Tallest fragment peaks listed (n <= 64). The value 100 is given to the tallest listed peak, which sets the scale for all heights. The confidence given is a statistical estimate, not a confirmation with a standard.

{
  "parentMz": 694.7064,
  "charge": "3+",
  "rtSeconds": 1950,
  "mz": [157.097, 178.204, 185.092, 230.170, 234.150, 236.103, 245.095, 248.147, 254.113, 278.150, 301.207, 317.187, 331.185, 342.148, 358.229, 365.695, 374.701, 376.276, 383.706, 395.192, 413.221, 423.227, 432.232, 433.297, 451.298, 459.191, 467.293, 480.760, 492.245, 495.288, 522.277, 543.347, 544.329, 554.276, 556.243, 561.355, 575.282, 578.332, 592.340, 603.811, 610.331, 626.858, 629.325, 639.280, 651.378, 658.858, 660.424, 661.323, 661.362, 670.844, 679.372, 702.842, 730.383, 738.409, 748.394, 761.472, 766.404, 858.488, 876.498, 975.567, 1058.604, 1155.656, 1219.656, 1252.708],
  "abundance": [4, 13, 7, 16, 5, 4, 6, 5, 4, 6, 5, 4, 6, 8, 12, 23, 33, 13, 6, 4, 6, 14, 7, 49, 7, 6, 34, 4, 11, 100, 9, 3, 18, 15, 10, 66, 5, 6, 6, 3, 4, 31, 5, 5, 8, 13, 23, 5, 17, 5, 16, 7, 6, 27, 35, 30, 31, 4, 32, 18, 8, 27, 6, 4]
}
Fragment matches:
157.097,internal-PS-CO
185.092,internal-PS
230.170,whole tag
245.095,internal-PM[Oxidation]
248.147,b3²⁺
301.207,b1
331.185,b5-H2O²⁺
342.148,internal-PPM[Oxidation]
358.229,b2
374.701,b6-H2O²⁺
376.276,y1
383.706,b6²⁺
423.227,b7-H2O²⁺
432.232,b7²⁺
433.297,y2
459.191,internal-PM[Oxidation]VD
467.293,a3
480.760,b8²⁺
495.288,b3
543.347,y3-H2O
544.329,y3-NH3
554.276,b9²⁺
556.243,internal-PPM[Oxidation]VD
561.355,y3
578.332,y9-CH4SO²⁺
592.340,b4
603.811,b10²⁺
610.331,y9²⁺
626.858,y10-CH4SO²⁺
651.378,a5
658.858,y10²⁺
660.424,y4
661.323,b11²⁺
661.362,b5-H2O
679.372,b5
702.842,b12-H2O²⁺
738.409,a6
748.394,b6-H2O
761.472,y5
766.404,b6
858.488,y6-H2O
876.498,y6
975.567,y7
1058.604,y8-CH4SO
1155.656,y9-CH4SO
1219.656,y9
1252.708,y10-CH4SO
ID: [TMT6plex]-AGHPSSPPM[Oxidation]VDTVQGK[TMT6plex]
Estimated confidence: 98%
Mods: a TMT 6/10/11-plex tag on the N-terminus, oxidation on M9 and a TMT 6/10/11-plex tag on K16
Calculated monoisotopic mass: 2081.0981 Da
Error: -0.4 ppm
Intensity explained: 87%
Cleavages seen: 15 of 15
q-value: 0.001
Protein match: Carboxylesterase 1E (Ces1e, Q64176)
Protein positions: 18-33
Termini: one end was not made by the enzyme
Order not fixed by the main ion series: none

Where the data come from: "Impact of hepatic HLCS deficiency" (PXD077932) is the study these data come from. Taxonomy: Mus musculus. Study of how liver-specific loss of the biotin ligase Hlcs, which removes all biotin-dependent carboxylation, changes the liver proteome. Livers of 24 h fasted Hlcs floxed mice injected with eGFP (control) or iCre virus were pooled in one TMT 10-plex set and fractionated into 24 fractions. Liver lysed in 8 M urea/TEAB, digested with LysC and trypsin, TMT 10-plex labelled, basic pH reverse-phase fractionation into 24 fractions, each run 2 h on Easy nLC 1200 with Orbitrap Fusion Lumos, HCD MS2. Experimental condition: run type: fraction series; material: liver; genotype: Hlcs floxed; time: 24 h fasted; tmt mix: eGFP-injected control and iCre-injected Hlcs liver knockout; fraction: 15. The proteins underwent trypsin digestion. The spectra come from Orbitrap Fusion Lumos, and fragmentation was by HCD.